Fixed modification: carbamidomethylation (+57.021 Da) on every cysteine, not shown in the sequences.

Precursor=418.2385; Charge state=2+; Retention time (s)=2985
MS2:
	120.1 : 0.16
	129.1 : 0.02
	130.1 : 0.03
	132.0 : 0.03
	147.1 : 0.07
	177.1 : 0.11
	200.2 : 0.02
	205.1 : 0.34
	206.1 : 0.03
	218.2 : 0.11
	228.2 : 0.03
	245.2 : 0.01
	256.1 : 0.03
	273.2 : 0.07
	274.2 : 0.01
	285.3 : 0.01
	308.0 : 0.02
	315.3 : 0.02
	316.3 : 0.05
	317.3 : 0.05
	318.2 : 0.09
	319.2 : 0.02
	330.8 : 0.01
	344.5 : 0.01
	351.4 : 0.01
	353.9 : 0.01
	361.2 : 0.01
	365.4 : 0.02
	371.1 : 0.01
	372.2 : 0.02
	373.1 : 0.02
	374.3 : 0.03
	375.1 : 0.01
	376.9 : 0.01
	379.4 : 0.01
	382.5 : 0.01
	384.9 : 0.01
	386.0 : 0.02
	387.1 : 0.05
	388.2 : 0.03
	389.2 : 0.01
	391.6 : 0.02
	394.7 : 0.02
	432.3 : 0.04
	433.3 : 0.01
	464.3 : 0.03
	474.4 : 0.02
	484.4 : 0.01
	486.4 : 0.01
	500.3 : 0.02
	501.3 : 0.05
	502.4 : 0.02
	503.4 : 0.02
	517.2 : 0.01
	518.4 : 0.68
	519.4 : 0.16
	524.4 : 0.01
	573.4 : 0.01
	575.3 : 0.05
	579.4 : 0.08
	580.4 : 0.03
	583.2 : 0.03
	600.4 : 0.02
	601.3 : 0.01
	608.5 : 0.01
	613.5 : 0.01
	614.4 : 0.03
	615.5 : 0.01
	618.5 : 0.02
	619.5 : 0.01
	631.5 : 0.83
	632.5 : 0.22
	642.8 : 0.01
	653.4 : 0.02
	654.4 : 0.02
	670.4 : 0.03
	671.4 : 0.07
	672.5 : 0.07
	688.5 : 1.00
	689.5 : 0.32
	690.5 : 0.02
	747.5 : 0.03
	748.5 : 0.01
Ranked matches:
- FGLNSVAK | 0.99
Modified residues: none; Molecular formula: C38H62N10O11; Matched intensity: 67%; Bonds covered: 7 of 7; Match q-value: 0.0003; Taxon: Mesomycoplasma hyopneumoniae
Identified fragments:
129.1 y1-18
130.1 y1-17
147.1 y1
177.1 a2
205.1 b2
218.2 y2
316.3 y6(2+)
317.3 y3
318.2 b3
432.3 b4
433.3 b4+i
500.3 y5-18
518.4 y5
600.4 b6-18
614.4 y6-17
615.5 y6-17+i
631.5 y6
632.5 y6+i
670.4 y7-18
672.5 b7-17
688.5 y7

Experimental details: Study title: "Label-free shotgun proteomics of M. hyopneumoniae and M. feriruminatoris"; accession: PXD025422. The study covers Mesomycoplasma hyopneumoniae 232 and Mycoplasma feriruminatoris. The sample: strain: 232; material: cells; medium: Hayflick medium without glucose with 0.5% sodium pyruvate; time: 48 h growth. Digestion was done with trypsin. Tandem mass spectra were obtained on LTQ Orbitrap Velos by means of CID fragmentation. Fragment tolerance: 0.5 m/z.